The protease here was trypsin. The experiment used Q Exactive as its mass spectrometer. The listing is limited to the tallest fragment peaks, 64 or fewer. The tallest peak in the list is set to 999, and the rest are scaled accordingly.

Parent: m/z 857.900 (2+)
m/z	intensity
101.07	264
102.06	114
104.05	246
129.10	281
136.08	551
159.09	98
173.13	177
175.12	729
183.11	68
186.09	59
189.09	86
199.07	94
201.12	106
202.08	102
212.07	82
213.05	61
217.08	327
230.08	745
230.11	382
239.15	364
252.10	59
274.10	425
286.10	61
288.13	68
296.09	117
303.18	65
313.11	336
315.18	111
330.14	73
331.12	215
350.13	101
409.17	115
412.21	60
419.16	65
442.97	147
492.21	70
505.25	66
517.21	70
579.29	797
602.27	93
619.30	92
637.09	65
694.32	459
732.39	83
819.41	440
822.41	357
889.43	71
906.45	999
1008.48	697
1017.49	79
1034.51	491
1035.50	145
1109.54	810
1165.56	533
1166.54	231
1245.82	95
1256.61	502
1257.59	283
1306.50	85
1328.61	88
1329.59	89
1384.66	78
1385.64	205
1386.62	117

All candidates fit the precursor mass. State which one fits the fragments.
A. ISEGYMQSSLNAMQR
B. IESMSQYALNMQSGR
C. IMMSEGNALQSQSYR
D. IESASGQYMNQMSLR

Option A: ISEGYMQSSLNAMQR. Match counts for b and y ions: 12 for A, 2 for B, 1 for C and 2 for D.

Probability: 0.99
Interpreted peaks: imm. Q 101.07 | imm. E 102.06 | imm. M 104.05 | imm. Y 136.08 | a2 173.13 | y1 175.12 | b2-H2O 183.11 | b2 201.12 | int. SEG 274.10 | y2 303.18 | int. EGY 350.13 | y4 505.25 | y5-NH3 602.27 | y5 619.30 | y6 732.39 | y7 819.41 | y8-NH3 889.43 | y8 906.45 | y9-NH3 1017.49 | y9 1034.51 | y10 1165.56 | y11 1328.61 | y12 1385.64
Likely co-fragmented peptide: NDTQFTWKDFQER, charge 2, m/z 857.89; its peaks: b2 230.08 | b3 331.12 | y4 579.29 | y5 694.32 | y6 822.41 | y8 1109.54 | y9 1256.61 | y10 1384.66